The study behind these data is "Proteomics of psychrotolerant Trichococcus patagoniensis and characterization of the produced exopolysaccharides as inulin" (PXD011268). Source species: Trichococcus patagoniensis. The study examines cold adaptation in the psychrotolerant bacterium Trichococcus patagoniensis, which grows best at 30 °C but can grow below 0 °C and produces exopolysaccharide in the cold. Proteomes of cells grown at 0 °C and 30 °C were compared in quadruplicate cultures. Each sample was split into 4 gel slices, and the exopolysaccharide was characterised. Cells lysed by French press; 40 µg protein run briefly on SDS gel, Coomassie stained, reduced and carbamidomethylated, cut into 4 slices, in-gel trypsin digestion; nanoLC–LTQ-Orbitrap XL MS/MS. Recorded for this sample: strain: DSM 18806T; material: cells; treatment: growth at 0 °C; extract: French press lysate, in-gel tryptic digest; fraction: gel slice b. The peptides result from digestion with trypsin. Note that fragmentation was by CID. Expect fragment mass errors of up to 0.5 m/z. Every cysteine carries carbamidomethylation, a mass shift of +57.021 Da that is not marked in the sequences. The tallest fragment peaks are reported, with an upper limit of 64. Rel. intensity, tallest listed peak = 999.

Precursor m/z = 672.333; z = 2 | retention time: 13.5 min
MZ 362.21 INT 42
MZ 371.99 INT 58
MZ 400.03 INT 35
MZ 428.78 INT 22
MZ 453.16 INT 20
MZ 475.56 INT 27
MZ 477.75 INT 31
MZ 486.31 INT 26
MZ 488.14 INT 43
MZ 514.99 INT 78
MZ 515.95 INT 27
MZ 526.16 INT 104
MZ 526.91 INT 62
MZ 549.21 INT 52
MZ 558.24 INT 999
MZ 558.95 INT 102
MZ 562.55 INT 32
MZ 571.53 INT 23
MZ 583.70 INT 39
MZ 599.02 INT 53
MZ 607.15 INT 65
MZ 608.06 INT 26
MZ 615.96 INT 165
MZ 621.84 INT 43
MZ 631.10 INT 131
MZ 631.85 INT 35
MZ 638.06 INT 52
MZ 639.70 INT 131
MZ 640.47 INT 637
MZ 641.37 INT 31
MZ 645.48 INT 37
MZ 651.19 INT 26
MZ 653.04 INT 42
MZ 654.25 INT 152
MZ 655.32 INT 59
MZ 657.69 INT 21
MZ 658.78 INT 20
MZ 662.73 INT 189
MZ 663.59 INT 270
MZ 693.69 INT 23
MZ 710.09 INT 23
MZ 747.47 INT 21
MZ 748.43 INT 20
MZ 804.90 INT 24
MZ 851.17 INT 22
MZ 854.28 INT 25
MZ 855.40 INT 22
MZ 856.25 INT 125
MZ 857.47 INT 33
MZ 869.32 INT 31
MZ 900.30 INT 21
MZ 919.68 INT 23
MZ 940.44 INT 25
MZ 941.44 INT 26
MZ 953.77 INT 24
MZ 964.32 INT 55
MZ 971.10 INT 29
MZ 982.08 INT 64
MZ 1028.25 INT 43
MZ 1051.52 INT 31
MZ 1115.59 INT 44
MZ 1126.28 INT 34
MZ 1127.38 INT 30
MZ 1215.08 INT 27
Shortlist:
#1 LDSGDM(ox)AYISKK: 99%
Theoretical neutral mass: 1342.6439 Da
Intensity explained: 34%
Bond coverage: 7 of 11
Taxon: Trichococcus patagoniensis
Neutral mass: 1342.651 Da
Order not fixed by the main ion series: G4-D5, M6-A7, S10-K12
Assigned peaks:
ion	m/z
y3	362.21
b5	488.14
y10++	558.24
y11++	615.96
y5	638.06
b8-H2O	851.17
y7	856.25
b8	869.32
b9-H2O	964.32
b9	982.08
y9	1028.25